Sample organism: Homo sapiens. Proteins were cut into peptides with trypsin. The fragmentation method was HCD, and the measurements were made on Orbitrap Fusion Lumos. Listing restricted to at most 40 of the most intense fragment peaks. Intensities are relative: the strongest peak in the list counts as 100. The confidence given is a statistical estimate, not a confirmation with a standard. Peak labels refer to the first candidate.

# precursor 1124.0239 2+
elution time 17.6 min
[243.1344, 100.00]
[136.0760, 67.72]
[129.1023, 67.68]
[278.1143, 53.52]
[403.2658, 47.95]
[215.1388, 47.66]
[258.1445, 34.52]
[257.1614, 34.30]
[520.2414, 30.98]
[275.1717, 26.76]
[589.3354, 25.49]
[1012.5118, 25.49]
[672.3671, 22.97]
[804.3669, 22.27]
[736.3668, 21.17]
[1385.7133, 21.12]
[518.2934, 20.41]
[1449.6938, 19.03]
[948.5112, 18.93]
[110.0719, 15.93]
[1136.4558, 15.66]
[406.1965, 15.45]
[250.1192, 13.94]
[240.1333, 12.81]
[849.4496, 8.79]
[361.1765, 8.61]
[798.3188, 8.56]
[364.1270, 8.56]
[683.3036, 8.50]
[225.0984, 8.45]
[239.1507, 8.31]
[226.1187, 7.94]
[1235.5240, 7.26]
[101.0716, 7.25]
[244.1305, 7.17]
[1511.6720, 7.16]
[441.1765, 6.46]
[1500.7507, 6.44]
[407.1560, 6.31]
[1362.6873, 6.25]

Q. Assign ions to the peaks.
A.
- y2 +QK, 275.1717
- y3 +K, 403.2658
- y4 +D, 518.2934
- y5 +A, 589.3354
- y6 +M[Oxidation], 736.3668
- y7 +I, 849.4496
- y8 +Y, 1012.5118
- y11 +HNV, 1362.6873
- b2 +LE, 243.1344
- b3 +Y, 406.1965
- b4 +N, 520.2414
- b5 +Y, 683.3036
- b9, 1136.4558
- b10 +V, 1235.5240
- b12 +YI, 1511.6720
- y1-H2O, 129.1023
- y2-H2O, 257.1614
- y2-NH3, 258.1445
- y6-CH4SO, 672.3671
- y8-CH4SO, 948.5112
- y12-CH4SO, 1385.7133
- y13-CH4SO, 1500.7507
- a2, 215.1388
- int(SH), 225.0984
- int(DK), 244.1305
- int(YN-CO), 250.1192
- int(YN), 278.1143
- int(EYN), 407.1560
- int(YNY), 441.1765
- imm Q, 101.0716
- imm H, 110.0719
- imm Y, 136.0760

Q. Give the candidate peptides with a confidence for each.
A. LEYNYN[Deamidated]SHNVYIM[Oxidation]ADKQK
Posterior probability: 98%

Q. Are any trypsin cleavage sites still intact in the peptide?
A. 1 (after K16).